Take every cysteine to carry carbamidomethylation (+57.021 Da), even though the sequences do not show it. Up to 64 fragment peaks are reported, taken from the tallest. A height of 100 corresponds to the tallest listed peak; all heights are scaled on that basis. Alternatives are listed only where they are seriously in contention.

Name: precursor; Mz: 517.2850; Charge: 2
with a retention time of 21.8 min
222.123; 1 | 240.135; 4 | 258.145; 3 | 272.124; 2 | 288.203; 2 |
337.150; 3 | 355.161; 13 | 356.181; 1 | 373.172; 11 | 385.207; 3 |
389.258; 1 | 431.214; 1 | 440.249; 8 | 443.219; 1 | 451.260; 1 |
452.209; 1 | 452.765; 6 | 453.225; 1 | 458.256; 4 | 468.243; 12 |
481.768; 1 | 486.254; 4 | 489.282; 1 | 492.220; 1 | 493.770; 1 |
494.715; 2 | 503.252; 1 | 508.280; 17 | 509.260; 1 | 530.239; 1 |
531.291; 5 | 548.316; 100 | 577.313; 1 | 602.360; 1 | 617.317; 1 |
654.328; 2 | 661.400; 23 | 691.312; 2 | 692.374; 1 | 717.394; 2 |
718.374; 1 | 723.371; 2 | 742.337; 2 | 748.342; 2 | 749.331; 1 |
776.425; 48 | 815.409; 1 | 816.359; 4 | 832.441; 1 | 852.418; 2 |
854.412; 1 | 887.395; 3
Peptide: EKDIPYLR
ID confidence: 99%
Alternative assignments: n/a
Modifications: none
Molecular formula: C47H76N12O14
Calculated monoisotopic mass: 1032.5604 Da
Precursor mass error: -4.8 ppm
Share of listed intensity explained: 80%
Bonds covered: 6 of 7
Precursor neutral mass: 1032.555 Da
Order not shown by the fragments: L7-R8
Fragment assignments: y2 288.20, y3 451.26, y4 548.32, y5 661.40, y6 776.43, y7^2 452.77, b2 258.15, b3 373.17, b4 486.25, y4-17 531.29, b2-18 240.14, b3-18 355.16, b4-18 468.24, a4 458.26, precursor-18^2 508.28

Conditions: The material is from Flavobacterium sp. F52. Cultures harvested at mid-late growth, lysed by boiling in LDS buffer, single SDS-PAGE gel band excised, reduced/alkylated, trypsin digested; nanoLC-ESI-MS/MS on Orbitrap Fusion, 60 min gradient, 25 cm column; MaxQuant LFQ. Sample details: material: whole cells; medium: minimal A medium with glucose. Protease for the digest: trypsin. Data were collected on Orbitrap Fusion.